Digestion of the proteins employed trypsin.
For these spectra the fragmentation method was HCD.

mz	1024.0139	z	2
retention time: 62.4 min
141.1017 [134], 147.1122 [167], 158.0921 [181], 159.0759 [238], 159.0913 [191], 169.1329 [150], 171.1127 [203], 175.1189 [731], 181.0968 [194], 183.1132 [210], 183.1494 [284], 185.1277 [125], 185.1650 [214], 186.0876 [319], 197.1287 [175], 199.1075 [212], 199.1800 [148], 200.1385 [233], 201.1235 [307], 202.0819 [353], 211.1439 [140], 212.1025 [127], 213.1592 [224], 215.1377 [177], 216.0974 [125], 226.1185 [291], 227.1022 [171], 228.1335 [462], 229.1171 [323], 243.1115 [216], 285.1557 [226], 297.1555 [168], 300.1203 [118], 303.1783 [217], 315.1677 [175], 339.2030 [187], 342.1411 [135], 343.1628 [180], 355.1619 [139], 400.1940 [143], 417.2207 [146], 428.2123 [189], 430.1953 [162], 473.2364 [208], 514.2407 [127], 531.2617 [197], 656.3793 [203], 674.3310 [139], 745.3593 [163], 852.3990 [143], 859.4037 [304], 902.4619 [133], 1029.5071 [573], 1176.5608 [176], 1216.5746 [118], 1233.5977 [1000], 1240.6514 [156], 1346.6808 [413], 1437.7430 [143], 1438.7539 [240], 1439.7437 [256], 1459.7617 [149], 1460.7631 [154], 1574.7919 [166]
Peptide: ASSNLDLLGFGINAE(me)NNQR 0.90
Modifications: methylation on E15
Molecular formula: C86H139N27O31
Calculated mass: 2046.0130 Da
Bonds covered: 14 of 18
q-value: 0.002
Observed mass: 2046.013 Da
Order not shown by the fragments: A1-S2, S3-L5, G11-I12
Peak annotations:
- 158.0921: y1-17
- 159.0759: b2
- 175.1189: y1
- 285.1557: int. GIN
- 297.1555: int. SNL-18
- 303.1783: y2
- 315.1677: int. SNL
- 342.1411: b4-18
- 343.1628: int. NLD
- 400.1940: y3-17
- 417.2207: y3
- 430.1953: int. SNLD
- 473.2364: b5
- 514.2407: y4-17
- 531.2617: y4
- 674.3310: y5
- 745.3593: y6
- 859.4037: y7
- 1029.5071: y9
- 1176.5608: y10
- 1216.5746: y11-17
- 1233.5977: y11
- 1346.6808: y12
- 1459.7617: y13
- 1460.7631: y13 isotope
- 1574.7919: y14